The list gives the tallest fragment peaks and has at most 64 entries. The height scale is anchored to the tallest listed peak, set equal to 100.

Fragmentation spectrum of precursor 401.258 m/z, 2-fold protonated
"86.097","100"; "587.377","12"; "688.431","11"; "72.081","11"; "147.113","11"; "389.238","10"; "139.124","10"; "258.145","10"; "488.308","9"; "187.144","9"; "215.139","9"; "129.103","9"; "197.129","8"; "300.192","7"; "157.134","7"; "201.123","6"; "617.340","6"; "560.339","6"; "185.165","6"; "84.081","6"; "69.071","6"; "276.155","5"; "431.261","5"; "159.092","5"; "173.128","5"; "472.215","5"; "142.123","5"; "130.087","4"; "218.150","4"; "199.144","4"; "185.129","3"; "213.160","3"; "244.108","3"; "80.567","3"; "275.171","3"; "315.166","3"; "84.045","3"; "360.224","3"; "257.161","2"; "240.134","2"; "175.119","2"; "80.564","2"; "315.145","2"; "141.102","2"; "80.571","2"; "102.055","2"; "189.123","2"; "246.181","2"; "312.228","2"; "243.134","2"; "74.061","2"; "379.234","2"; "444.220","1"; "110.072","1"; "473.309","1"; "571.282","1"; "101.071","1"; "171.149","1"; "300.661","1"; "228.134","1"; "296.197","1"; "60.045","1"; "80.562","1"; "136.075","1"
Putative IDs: {"ITVVLEK": 0.99}
Mods: none; Calculated mass: 800.5008 Da; Cleavages seen: 6 of 6; Measured neutral mass: 800.501 Da; Order taken from the database: none
Peak annotations:
"86.097","100" L/I immonium; "587.377","12" y5; "688.431","11" y6; "72.081","11" V immonium; "147.113","11" y1; "389.238","10" y3; "139.124","10" ?; "258.145","10" y2-H2O; "488.308","9" y4; "187.144","9" a2; "215.139","9" b2; "129.103","9" y1-H2O; "197.129","8" b2-H2O; "300.192","7" int TVV; "157.134","7" ?; "201.123","6" int TV; "617.340","6" ?; "560.339","6" ?; "185.165","6" int VL-CO; "84.081","6" K-NH3 immonium; "69.071","6" ?; "276.155","5" y2; "431.261","5" ?; "159.092","5" ?; "173.128","5" int TV-CO; "472.215","5" ?; "142.123","5" ?; "130.087","4" y1-NH3; "218.150","4" ?; "199.144","4" int VV; "185.129","3" ?; "213.160","3" int VL; "244.108","3" ?; "80.567","3" ?; "275.171","3" ?; "315.166","3" ?; "84.045","3" E-H2O immonium; "360.224","3" ?; "257.161","2" ?; "240.134","2" ?; "175.119","2" ?; "80.564","2" ?; "315.145","2" ?; "141.102","2" ?; "80.571","2" ?; "102.055","2" E immonium; "189.123","2" ?; "246.181","2" ?; "312.228","2" int VVL; "243.134","2" int LE; "74.061","2" T immonium; "379.234","2" ?; "444.220","1" ?; "110.072","1" ?; "473.309","1" ?; "571.282","1" ?; "101.071","1" ?; "171.149","1" int VV-CO; "300.661","1" ?; "228.134","1" ?; "296.197","1" b3-H2O; "60.045","1" ?; "80.562","1" ?; "136.075","1" ?

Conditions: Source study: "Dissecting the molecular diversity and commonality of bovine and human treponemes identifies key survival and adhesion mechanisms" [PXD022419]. Conditions of this sample: organism: Treponema phagedenis; material: cell pellet. The digest was prepared with trypsin. Acquisition instrument: Q Exactive.